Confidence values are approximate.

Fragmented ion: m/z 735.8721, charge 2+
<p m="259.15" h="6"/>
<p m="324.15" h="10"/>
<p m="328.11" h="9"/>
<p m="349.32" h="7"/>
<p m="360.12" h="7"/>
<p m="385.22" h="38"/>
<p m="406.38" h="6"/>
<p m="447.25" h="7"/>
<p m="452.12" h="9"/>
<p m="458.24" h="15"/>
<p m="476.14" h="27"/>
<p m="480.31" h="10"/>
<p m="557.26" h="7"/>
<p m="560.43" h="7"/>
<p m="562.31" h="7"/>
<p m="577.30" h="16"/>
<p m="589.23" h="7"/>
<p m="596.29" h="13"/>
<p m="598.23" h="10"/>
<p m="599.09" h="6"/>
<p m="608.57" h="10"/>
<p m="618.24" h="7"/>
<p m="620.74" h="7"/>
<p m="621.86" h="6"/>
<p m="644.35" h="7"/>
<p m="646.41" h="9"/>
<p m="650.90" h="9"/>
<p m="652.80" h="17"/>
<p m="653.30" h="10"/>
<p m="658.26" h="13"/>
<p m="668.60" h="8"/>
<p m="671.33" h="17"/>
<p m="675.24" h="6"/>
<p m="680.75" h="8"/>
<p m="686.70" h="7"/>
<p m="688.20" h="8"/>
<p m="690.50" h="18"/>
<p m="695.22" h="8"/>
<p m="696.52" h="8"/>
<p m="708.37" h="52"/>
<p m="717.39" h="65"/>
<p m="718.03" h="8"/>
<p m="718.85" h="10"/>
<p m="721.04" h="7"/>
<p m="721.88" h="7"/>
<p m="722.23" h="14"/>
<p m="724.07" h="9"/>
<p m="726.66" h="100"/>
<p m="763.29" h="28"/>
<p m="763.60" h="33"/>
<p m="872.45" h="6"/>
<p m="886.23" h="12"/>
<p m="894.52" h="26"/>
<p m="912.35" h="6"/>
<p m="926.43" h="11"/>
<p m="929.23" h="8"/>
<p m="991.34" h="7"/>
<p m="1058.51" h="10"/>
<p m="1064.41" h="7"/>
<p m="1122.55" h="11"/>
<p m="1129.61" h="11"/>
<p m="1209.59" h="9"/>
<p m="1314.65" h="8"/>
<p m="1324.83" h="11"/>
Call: RPLLPADMPMSDK
ID confidence: 99%
PTMs: none | Elemental formula: C63H107N17O19S2 | Error: -5.0 ppm | Matched intensity: 32% | Bond coverage: 5 of 12 | From protein: phosphoenolpyruvate carboxylase (AB1Y20_013305, A0AB34IN59) | Location: 497-509 | Measured neutral mass: 1469.730 Da
Fragment annotation:
480.31  b4 or y4
560.43  b5-NH3
577.30  y5 or b5
708.37  y6
726.66  prec-H2O(2+)
763.60  b7
894.52  b8 or y8
1122.55  b10
1209.59  b11
1314.65  y12
1324.83  b12

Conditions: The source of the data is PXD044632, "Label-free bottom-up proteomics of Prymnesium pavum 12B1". This sample is of Prymnesium parvum origin. Recorded for this sample: strain: 12B1; material: lyophilized cell pellet; extract: tryptic peptides (urea/SDS lysate). enzyme=trypsin. MS/MS on Orbitrap Fusion, fragmentation by CID. Fragment m/z values are accurate only to about 0.5.